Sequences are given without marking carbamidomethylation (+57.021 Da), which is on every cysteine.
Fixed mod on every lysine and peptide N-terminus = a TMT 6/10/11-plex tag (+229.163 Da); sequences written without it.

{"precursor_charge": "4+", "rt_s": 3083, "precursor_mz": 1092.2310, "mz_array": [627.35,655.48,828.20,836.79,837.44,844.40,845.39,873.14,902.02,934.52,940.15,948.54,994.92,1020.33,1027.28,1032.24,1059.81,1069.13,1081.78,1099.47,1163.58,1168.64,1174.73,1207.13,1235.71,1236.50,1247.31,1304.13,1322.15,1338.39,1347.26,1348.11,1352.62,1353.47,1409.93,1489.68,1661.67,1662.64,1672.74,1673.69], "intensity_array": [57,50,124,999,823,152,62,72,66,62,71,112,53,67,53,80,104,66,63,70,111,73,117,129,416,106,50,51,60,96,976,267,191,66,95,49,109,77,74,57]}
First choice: GVGLAGCPSACQCNPHGSYGGTCDPATGQCSCRPGVGGLR selected as M+1 (70%) / GVGLAGCPSACQCN[+0.9840]PHGSYGGTCDPATGQCSCRPGVGGLR (10%) / GVGLAGCPSACQ[+0.9840]CNPHGSYGGTCDPATGQCSCRPGVGGLR (5%)
Protein match: Agrin (AGRN, O00468); Measured neutral mass: 4364.895 Da (M+1 peak)
Peak annotations, taking the likeliest candidate: 627.35 is b5; 655.48 is y7; 836.79 is y16++; 844.40 is b7; 845.39 is b7 isotope; 902.02 is y26+++; 940.15 is y27+++; 948.54 is b16++; 1020.33 is b18++; 1099.47 is b10; 1163.58 is y22++; 1174.73 is y33+++; 1207.13 is y23++; 1235.71 is y24++; 1304.13 is y25++; 1338.39 is b24-H2O++ or b24-NH3++; 1347.26 is b24++; 1352.62 is y26++; 1409.93 is y27++; 1489.68 is y28++; 1661.67 is b14; 1662.64 is b14 isotope; 1672.74 is y16; 1673.69 is y16 isotope

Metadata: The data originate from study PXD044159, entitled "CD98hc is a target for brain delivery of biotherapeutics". The sample was obtained from Homo sapiens. Protease used: trypsin. Acquired on Orbitrap Fusion with CID. Fragment masses are of low resolution, good to about 0.5 m/z.